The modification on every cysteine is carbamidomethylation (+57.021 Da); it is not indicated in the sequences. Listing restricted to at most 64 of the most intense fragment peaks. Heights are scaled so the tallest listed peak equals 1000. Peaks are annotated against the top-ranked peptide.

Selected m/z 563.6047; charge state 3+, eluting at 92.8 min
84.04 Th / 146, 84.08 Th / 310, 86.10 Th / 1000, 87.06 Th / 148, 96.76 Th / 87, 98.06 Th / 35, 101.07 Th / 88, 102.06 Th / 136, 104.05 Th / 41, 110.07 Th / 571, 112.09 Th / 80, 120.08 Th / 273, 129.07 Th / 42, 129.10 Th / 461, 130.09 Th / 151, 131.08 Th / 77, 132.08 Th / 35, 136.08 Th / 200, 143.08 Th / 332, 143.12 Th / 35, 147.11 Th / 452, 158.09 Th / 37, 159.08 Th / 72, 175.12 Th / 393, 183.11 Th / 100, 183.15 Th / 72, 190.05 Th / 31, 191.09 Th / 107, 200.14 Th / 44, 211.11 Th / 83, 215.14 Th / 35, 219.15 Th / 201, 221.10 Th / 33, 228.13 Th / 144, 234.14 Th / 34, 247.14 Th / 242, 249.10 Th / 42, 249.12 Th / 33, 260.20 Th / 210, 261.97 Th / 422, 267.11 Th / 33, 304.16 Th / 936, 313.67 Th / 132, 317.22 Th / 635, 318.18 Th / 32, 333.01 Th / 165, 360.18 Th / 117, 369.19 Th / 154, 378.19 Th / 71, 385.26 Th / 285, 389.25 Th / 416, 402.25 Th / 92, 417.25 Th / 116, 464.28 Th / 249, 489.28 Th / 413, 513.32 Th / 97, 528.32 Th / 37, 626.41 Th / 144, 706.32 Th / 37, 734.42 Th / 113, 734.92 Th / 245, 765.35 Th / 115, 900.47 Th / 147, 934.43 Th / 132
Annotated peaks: 86.10 -> imm(L/I), 110.07 -> imm(H), 489.28 -> y4, 175.12 -> y1, 120.08 -> imm(F), 369.19 -> y6-18^2+, 87.06 -> imm(N), 84.04 -> imm(E-18), 102.06 -> imm(E), 313.67 -> y5^2+, 934.43 -> b8, 402.25 -> y3, 112.09 -> imm(R-17), 131.08 -> a2, 159.08 -> b2, 378.19 -> y6^2+, 158.09 -> y1-17, 706.32 -> b6
Top hit: TGFDREIDEHSLNR [firm]
Modified residues: none
Error: +0.5 ppm
Explained intensity: 33%
Bonds covered: 7 of 13
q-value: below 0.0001
Measured neutral mass: 1687.792 Da
Order not fixed by the main ion series: T1-G2, F3-E6, I7-D8, L12-N13

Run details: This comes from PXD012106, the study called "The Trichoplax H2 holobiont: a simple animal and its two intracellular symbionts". The analysed material came from Trichoplax sp. H2. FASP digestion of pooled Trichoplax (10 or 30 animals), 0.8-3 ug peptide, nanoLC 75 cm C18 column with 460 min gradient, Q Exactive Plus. Experimental condition: material: whole animals. Peptides were generated by digestion with trypsin. Method used for fragmentation: HCD.